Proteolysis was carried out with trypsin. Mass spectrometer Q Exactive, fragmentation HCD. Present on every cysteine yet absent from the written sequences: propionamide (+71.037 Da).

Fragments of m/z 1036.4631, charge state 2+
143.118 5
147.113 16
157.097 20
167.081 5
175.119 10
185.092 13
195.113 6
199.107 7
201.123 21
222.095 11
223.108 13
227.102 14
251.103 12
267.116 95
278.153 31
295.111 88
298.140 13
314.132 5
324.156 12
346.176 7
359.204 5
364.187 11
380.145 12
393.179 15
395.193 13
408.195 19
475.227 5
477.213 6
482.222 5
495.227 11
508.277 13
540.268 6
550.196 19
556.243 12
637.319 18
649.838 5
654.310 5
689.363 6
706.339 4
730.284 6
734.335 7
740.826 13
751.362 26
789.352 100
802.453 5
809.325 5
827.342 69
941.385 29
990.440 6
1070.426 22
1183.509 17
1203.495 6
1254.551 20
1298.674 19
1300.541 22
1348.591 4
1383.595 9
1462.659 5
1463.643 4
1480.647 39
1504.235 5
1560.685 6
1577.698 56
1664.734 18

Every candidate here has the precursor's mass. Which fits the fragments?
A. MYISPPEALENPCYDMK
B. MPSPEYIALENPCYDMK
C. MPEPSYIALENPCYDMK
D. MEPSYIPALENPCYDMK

Which one? A, MYISPPEALENPCYDMK.

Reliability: 99%
Peak assignments:
| m/z | ion |
|---|---|
| 147.11 | y1 |
| 278.15 | y2 |
| 393.18 | y3 |
| 556.24 | y4 |
| 730.28 | y5 |
| 827.34 | y6 |
| 941.39 | y7 |
| 1070.43 | y8 |
| 1183.51 | y9 |
| 1254.55 | y10 |
| 1383.60 | y11 |
| 1480.65 | y12 |
| 740.83 | y12(2+) |
| 1577.70 | y13 |
| 789.35 | y13(2+) |
| 1664.73 | y14 |
| 295.11 | b2 |
| 408.20 | b3 |
| 495.23 | b4 |
| 809.33 | y6-18 |
| 477.21 | b4-18 |
| 267.12 | a2 |
| 157.10 | int. SP-28 |
| 167.08 | int. SP-18 |
| 185.09 | int. SP |
| 195.11 | int. PP |
| 199.11 | int. PE-28 |
| 201.12 | int. IS |
| 227.10 | int. PE |
| 298.14 | int. PEA |
| 324.16 | int. PPE |
| 346.18 | int. YIS-18 |
| 364.19 | int. YIS |
| 395.19 | int. PPEA |
| 508.28 | int. PPEAL |
| 540.27 | int. PEALE |
| 550.20 | int. PCYD |
| 637.32 | int. PPEALE |
| 654.31 | int. PEALEN |